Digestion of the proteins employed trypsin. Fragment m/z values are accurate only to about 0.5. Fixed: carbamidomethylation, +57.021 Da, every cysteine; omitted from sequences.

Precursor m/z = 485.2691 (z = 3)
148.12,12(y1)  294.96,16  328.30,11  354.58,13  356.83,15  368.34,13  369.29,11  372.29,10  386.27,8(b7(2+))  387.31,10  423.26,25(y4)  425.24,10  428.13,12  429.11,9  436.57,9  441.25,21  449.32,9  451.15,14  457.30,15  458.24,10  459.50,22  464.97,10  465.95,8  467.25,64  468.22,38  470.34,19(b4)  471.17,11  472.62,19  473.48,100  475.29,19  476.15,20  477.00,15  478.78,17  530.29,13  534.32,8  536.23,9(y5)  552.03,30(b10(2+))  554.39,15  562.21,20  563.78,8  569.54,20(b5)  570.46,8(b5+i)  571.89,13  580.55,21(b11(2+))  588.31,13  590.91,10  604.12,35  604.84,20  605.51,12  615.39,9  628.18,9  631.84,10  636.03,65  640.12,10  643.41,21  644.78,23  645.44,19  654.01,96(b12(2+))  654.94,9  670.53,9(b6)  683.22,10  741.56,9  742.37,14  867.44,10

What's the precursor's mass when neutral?
Mass (neutral) 1452.785 Da, computed as (m/z − 1.00728) × 3.

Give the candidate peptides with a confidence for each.
  LKEVVTTFLAGFE, secure, 99%

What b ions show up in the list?
b4, b5, b6, b7, b10, b11 and b12.

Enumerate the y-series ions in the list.
y1, y4 and y5.